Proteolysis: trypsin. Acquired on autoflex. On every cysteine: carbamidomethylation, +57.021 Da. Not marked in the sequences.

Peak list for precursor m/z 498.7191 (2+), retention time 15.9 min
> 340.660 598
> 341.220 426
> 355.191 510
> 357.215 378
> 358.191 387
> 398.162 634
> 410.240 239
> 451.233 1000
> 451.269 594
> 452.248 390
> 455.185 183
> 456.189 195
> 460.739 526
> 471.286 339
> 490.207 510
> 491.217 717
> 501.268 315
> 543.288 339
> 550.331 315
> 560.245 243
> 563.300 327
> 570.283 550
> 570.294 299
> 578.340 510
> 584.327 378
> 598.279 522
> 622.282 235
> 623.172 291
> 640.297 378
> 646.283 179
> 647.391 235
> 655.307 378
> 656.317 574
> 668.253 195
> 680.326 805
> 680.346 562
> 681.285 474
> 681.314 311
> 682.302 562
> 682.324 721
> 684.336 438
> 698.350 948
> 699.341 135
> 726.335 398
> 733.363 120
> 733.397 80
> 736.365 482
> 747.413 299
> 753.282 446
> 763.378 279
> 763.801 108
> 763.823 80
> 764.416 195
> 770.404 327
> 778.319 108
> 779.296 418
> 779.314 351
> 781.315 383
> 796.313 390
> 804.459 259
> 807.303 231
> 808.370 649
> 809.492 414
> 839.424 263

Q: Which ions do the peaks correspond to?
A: 501.27 y4; 668.25 y5; 796.31 y6; 753.28 b6; 355.19 y3-H2O; 570.28 y5-H3PO4; 698.35 y6-H3PO4; 778.32 y6-H2O; 779.30 y6-NH3; 655.31 b6-H3PO4; 490.21 prec-NH3^2

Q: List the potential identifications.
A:
* SIQS[+79.9663]QEPK: 98%